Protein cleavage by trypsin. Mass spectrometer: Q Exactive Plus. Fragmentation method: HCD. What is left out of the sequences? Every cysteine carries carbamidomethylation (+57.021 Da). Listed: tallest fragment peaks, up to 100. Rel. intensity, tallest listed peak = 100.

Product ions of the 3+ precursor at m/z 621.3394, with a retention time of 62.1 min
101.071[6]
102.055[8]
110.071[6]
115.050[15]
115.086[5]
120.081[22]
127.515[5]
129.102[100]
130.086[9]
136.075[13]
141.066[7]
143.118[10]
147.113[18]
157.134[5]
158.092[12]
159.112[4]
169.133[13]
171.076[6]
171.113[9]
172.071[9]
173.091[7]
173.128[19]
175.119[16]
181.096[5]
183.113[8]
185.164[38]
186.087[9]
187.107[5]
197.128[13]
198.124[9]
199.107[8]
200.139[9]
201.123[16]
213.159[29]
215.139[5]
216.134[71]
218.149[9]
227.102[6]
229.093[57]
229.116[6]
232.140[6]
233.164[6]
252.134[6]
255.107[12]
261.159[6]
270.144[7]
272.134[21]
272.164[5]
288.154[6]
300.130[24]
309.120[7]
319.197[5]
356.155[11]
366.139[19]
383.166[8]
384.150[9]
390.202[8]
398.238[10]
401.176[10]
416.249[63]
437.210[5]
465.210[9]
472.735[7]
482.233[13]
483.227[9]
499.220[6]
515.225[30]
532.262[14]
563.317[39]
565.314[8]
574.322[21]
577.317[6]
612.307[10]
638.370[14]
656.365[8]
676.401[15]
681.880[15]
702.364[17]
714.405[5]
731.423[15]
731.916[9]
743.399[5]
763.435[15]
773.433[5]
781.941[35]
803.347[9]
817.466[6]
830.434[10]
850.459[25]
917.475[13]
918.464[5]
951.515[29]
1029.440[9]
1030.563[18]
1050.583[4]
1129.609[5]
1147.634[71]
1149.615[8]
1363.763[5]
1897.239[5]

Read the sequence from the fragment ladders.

The 3+ precursor ion, m/z 621.3394, has neutral mass 1860.996 Da.

y series from the C-terminal end, starting value H2O + H+ (19.018):
y1 147.113: +128.095 = K
y2 218.149: +71.036 = A
y3 319.197: +101.048 = T
y4 416.249: +97.052 = P
y5 563.317: +147.068 = F
y6 676.401: +113.084 = L/I
y7 763.435: +87.034 = S
y8 850.459: +87.024 = S
y9 951.515: +101.056 = T
y10 1050.583: +99.068 = V
y11 1147.634: +97.051 = P
Spacing between the final y ion and MH+: 714.37 = an unresolved gap

The b-ion series, read from the N-terminus, with a start of 1.007 (one proton):
b(n) 115.050: +114.043 = perhaps N, or G + G
b(n) 229.093: +114.043 = N
b(n) 300.130: +71.037 = A
b(n) 401.176: +101.046 = T

Given the precursor mass, the b ion at 401.176 and the y ion at 1147.634 break bonds that are 314.20 apart: an unresolved gap

These steps get as far as [114.043 Da]NAT[314.20 Da]PVTSSLFPTAK, leaving the gaps open. I and L are not distinguished.

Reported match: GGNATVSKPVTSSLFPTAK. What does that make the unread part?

114.043: GG, 114.043 by calculation
314.20: VSK, 314.195 by calculation
Calculated mass 1860.995 Da; observed 1860.996 Da.

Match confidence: 0.99
Fragment assignments: 147.113 = y1, 218.149 = y2, 319.197 = y3, 416.249 = y4, 563.317 = y5, 676.401 = y6, 763.435 = y7, 850.459 = y8, 951.515 = y9, 1050.583 = y10, 1147.634 = y11, 574.322 = y11++, 638.370 = y12++, 681.880 = y13++, 731.423 = y14++, 781.941 = y15++, 817.466 = y16++, 115.050 = b2, 229.093 = b3, 300.130 = b4, 401.176 = b5, 129.102 = y1-H2O, 130.086 = y1-NH3, 200.139 = y2-H2O, 201.123 = y2-NH3, 398.238 = y4-H2O, 565.314 = y11-H2O++, 773.433 = y15-NH3++, 383.166 = b5-H2O, 384.150 = b5-NH3, 482.233 = b6-H2O, 272.134 = a4, 158.092 = int NA-CO, 159.112 = int VS-CO, 169.133 = int PV-CO, 171.113 = int PT-CO, 172.071 = int GN, 173.091 = int AT, 181.096 = int PT-H2O, 186.087 = int NA, 187.107 = int VS, 197.128 = int PV, 198.124 = int SK-H2O, 199.107 = int PT, 216.134 = int SK, 233.164 = int LF-CO, 252.134 = int PTA-H2O, 261.159 = int LF, 270.144 = int PTA, 288.154 = int TVS, 120.081 = immonium F